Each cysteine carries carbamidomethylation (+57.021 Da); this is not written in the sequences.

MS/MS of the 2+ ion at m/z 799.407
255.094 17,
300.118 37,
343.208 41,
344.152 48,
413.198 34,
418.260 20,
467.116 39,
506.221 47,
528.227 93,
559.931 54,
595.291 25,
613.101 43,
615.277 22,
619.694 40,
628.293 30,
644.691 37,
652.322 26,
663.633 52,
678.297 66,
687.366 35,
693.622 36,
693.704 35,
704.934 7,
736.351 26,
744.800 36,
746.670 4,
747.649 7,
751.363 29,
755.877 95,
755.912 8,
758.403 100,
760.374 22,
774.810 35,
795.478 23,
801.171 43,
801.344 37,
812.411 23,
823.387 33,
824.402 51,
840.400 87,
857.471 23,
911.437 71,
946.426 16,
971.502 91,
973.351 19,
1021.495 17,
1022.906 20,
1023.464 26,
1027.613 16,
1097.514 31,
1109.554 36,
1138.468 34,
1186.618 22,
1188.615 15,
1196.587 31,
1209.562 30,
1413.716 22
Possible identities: {"SPDIDVNVAGPDASLK": "99%"}
Formula: C68H112N18O26; Share of listed intensity explained: 37%; Bonds covered: 10 of 15; Taxon: Bos taurus; Measured neutral mass: 1596.799 Da; Order taken from the database: G10-D12, A13-K16
Ion assignments: b3 300.118 | b4 413.198 | y4 418.260 | b5 528.227 | y7 687.366 | y15^2 755.877 | y8 758.403 | a8 812.411 | b8-17 823.387 | b8 840.400 | y9 857.471 | b9 911.437 | y10 971.502 | y14 1413.716

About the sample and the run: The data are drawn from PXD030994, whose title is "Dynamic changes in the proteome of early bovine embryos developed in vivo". The sample analysed here came from Bos taurus. Cleavage enzyme: trypsin. The data come from timsTOF Pro.